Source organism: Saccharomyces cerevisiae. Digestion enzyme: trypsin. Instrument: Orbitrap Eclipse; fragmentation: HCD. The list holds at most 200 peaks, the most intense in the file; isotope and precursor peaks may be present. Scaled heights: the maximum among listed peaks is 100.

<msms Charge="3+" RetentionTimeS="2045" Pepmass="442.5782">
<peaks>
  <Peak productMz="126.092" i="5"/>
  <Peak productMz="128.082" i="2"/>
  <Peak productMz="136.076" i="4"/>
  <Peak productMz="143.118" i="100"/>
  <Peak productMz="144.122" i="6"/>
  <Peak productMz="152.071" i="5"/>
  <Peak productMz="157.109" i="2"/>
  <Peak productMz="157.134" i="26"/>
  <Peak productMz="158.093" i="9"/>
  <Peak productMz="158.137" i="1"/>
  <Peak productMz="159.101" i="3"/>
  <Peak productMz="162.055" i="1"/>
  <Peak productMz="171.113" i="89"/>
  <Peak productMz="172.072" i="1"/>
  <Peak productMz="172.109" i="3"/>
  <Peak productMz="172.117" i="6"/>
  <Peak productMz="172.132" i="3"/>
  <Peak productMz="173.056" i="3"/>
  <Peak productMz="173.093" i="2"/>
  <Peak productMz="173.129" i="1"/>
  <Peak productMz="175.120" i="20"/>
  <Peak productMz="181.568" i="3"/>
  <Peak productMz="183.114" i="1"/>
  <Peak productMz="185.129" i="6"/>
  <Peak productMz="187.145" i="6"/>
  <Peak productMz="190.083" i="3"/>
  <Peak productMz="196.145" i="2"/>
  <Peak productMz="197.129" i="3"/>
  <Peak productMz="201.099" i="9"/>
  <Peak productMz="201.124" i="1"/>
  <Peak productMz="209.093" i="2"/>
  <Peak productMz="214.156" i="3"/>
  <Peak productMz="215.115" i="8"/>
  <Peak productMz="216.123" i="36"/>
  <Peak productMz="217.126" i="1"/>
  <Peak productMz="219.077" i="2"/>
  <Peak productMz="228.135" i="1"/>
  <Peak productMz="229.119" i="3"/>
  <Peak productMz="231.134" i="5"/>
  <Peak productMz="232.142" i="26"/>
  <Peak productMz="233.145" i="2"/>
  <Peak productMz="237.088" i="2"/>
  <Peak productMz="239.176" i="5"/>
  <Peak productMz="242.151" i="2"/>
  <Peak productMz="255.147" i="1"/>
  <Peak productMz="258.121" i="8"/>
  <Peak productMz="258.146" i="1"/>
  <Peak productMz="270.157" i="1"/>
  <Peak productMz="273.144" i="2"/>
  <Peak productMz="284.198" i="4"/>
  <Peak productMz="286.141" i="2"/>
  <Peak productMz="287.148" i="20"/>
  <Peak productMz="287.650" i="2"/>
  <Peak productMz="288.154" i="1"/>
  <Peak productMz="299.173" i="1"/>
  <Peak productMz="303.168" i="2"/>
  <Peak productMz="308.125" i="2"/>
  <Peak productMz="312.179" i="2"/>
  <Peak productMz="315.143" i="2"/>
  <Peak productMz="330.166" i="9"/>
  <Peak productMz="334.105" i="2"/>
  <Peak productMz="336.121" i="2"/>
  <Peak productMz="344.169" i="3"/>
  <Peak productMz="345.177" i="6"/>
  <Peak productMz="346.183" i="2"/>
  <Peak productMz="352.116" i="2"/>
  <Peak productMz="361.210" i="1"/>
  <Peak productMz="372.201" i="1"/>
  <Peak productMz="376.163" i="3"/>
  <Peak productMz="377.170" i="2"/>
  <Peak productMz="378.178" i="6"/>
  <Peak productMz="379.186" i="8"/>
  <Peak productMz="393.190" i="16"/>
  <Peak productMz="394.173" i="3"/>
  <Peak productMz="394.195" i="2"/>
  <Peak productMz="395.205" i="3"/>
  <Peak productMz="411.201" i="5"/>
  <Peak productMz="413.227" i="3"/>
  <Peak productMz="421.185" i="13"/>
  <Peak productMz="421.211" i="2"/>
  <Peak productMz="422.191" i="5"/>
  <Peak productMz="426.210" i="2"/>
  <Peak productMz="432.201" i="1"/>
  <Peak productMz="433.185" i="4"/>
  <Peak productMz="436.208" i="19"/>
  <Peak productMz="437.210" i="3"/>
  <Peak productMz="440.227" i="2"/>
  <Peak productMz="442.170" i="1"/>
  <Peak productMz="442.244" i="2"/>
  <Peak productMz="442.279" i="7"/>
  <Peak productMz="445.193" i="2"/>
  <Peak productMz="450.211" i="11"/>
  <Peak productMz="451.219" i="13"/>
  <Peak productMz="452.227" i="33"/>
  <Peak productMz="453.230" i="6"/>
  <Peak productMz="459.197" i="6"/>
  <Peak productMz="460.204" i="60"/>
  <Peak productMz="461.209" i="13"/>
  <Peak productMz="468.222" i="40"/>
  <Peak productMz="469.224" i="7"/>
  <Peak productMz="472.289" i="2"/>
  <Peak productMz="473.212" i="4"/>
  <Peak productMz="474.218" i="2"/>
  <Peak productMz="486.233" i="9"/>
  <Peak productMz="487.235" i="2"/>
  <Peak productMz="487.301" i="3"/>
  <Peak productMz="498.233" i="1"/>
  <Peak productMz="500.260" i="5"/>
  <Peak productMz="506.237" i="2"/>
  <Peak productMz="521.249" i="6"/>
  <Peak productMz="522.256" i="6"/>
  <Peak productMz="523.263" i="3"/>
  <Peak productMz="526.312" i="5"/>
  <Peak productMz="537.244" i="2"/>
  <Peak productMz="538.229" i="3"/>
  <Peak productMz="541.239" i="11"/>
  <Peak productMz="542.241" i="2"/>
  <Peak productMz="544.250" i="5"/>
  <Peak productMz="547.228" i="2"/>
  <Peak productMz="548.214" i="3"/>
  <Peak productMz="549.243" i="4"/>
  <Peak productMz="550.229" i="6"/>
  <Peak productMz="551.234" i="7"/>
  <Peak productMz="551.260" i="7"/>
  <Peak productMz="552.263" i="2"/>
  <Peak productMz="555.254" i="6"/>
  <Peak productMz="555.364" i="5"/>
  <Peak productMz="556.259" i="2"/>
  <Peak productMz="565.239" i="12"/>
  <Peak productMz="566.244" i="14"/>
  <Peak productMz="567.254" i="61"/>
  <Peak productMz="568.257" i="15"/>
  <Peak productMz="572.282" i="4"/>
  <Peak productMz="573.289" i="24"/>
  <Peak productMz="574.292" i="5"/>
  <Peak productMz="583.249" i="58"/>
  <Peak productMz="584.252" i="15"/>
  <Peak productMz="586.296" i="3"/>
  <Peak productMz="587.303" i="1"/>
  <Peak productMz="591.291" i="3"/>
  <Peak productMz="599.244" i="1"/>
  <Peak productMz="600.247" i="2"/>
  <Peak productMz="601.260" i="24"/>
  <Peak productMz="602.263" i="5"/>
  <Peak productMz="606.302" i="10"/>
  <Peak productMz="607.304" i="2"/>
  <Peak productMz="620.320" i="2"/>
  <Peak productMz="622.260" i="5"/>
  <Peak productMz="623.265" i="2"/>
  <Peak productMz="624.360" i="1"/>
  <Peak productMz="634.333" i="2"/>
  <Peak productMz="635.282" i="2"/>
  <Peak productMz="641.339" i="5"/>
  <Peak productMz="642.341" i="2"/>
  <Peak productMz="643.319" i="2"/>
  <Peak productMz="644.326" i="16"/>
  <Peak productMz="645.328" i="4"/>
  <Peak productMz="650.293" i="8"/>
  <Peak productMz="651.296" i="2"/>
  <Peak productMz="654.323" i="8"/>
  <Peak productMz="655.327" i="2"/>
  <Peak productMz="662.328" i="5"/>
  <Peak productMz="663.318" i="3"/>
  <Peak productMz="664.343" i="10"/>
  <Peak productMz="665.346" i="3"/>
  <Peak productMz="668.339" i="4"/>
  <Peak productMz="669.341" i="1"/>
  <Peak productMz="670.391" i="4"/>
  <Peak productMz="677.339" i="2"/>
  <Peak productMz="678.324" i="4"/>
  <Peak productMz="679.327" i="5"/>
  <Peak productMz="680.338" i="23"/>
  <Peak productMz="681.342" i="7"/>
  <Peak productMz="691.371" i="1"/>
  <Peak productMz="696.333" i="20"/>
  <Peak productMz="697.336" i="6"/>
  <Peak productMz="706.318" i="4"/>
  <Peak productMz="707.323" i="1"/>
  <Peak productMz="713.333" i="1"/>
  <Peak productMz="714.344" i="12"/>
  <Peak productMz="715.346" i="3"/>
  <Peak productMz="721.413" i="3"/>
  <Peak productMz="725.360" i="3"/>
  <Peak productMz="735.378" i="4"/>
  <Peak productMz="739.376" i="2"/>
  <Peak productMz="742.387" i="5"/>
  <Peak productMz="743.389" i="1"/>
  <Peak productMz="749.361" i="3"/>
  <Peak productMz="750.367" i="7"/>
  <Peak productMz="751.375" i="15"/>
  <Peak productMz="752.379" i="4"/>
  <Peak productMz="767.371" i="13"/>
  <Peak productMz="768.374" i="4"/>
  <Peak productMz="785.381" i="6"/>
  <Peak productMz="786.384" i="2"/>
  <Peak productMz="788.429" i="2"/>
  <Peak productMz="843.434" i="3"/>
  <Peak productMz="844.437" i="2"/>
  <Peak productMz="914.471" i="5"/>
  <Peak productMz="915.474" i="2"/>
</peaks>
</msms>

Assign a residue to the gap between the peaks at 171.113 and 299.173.
Here the gap is 128.060, a match for glutamine (Q) with its residue mass of 128.059.

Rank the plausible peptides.
AVQLATTDLTHR
How sure: very strong

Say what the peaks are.
a2 = 143.118 | b2 = 171.113 | y1 = 175.120 | y1-NH3 = 158.093 | int TDL = 330.166 | b2 isotope = 172.117 | a2 isotope = 144.122 | y6 = 742.387 | y4 = 526.312 | y8 = 914.471 | y5 = 641.339 | y3 = 413.227 | y7 = 843.434 | y6-NH3 = 725.360 | y1-H2O = 157.109 | y8 isotope = 915.474 | y2 = 312.179 | y5 isotope = 642.341 | y7 isotope = 844.437 | y6 isotope = 743.389 | y4-NH3^2 = 255.147 | b3 = 299.173